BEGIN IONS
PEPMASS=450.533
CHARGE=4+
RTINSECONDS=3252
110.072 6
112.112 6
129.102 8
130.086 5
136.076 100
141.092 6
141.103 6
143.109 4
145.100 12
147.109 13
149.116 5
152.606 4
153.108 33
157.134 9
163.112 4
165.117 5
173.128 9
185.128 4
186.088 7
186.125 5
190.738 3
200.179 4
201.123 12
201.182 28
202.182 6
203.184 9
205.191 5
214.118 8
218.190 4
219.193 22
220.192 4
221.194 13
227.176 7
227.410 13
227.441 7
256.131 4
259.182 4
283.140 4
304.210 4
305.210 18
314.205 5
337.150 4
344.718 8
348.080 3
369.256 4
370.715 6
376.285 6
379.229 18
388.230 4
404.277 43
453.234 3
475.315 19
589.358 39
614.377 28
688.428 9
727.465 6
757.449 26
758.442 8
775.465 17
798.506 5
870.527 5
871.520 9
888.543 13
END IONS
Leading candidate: [+304.2054]-VANVSLLALYK[+304.2054]
How sure: high
PTMs: an iTRAQ 8-plex tag on the N-terminus and an iTRAQ 8-plex tag on K11
Calculated monoisotopic mass: 1798.1178 Da
Explained intensity: 58%
Neutral mass: 1798.103 Da
Annotation:
* 136.076 = Imm-Y
* 157.134 = int LA-28
* 173.128 = int SL-28
* 185.128 = int LA
* 186.088 = int AN
* 186.125 = int NV-28
* 201.123 = int SL
* 214.118 = int NV
* 227.176 = int LL
* 305.210 = whole tag
* 314.205 = int SLL
* 376.285 = a(1)
* 404.277 = b(1)
* 475.315 = b(2)
* 589.358 = b(3)
* 614.377 = y(2)
* 688.428 = b(4)
* 727.465 = y(3)
* 757.449 = b(5)-18
* 758.442 = b(5)-17
* 775.465 = b(5)
* 798.506 = y(4)
* 870.527 = b(6)-18
* 871.520 = b(6)-17
* 888.543 = b(6)

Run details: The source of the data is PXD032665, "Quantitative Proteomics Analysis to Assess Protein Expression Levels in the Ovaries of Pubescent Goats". The material is from Capra hircus. Sample details: strain: Anhui white goat; material: ovary; itraq mix: prepubertal and pubertal ovaries. The peptides come from proteins digested with trypsin. Data acquired on Q Exactive HF.